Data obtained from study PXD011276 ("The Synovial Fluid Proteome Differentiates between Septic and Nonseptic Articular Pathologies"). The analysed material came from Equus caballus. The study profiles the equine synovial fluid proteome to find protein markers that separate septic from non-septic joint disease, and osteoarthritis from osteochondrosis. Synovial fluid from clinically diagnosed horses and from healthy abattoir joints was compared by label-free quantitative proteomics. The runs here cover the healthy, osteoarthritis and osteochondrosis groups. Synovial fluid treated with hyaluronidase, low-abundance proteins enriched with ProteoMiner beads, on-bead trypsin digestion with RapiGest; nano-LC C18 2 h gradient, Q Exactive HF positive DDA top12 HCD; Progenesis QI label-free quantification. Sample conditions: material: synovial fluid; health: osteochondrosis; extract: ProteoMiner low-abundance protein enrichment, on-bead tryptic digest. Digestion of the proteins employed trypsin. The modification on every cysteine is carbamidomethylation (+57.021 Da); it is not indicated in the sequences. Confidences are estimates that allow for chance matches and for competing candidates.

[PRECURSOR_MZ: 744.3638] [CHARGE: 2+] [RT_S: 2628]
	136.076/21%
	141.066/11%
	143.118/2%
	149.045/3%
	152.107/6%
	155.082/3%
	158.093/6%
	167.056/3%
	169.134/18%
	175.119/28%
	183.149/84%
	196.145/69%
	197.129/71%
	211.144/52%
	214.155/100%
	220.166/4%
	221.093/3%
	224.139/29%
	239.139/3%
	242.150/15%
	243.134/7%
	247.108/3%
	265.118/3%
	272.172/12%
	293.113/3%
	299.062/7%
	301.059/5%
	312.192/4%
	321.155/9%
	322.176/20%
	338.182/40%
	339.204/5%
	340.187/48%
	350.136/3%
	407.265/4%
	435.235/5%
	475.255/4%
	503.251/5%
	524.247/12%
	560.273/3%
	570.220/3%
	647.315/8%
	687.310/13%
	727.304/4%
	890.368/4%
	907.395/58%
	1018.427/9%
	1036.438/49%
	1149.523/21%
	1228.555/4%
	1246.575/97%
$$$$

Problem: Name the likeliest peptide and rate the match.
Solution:
  QLPLEYGYGEYR (confidence 99%)

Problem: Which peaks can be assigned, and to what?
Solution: Y immonium (136.076); y1-NH3 (158.093); y1 (175.119); int. LP-CO (183.149); int. LP (211.144); a2 (214.155); int. YG (221.093); b2-H2O (224.139); b2 (242.150); int. LE (243.134); int. EY-CO (265.118); int. EY (293.113); y2-NH3 (321.155); b3-NH3 (322.176); y2 (338.182); b3 (339.204); int. PLE (340.187); int. EYG (350.136); int. PLEY (503.251); y4 (524.247); int. PLEYG (560.273); y5 (687.310); y6-NH3 (727.304); y7-NH3 (890.368); y7 (907.395); y8-H2O (1018.427); y8 (1036.438); y9 (1149.523); y10-H2O (1228.555); y10 (1246.575)

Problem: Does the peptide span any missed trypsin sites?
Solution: The peptide contains none.